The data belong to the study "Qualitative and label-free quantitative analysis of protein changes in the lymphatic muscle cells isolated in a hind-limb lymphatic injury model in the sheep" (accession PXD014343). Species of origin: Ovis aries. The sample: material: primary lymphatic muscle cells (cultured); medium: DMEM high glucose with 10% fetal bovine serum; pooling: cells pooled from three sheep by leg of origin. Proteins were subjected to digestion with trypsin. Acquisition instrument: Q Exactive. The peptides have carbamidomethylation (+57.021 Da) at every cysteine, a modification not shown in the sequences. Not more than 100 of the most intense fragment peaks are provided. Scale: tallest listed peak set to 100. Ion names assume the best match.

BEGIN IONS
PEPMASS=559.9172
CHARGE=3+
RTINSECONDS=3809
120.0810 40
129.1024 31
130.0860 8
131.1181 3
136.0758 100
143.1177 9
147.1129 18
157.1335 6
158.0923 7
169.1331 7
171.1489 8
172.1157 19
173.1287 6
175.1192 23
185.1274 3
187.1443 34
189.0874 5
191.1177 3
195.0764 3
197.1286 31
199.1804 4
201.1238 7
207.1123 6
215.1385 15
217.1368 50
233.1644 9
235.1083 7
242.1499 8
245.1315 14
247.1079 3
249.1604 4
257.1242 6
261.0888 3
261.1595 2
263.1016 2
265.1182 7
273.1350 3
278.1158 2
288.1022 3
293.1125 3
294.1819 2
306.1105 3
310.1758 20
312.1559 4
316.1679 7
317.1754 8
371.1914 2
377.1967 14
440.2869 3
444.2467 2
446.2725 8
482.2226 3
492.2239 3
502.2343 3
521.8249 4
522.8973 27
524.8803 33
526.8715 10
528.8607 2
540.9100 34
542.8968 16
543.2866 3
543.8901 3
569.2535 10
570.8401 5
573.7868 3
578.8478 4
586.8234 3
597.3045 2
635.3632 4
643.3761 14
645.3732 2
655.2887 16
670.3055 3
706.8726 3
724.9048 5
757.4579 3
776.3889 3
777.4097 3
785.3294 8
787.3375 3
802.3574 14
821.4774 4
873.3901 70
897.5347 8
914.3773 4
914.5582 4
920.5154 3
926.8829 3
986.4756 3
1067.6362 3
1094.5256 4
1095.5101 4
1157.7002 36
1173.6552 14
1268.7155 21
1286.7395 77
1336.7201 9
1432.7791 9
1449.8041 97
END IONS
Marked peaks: 147.1129 is y1, 310.1758 is y2, 482.2226 is y4, 569.2535 is y5, 670.3055 is y6, 785.3294 is y7, 914.3773 is y8, 215.1385 is b2, 129.1024 is y1-H2O, 130.0860 is y1-NH3, 197.1286 is b2-H2O, 371.1914 is b4-H2O, 502.2343 is b5-H2O, 187.1443 is a2, 288.1022 is internal SSM-H2O, 306.1105 is internal SSM, 136.0758 is Y immonium
Match: TLSSMIMEDTSGDYK
Conf.: 99%
Modifications: none; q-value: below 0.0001; Protein: Uncharacterized protein (LOC101114082, A0AC11D7C3); Position in protein: 381-395; Neutral mass: 1676.730 Da; Stretches of unproven order: T1-L2, S3-M7, G12-D13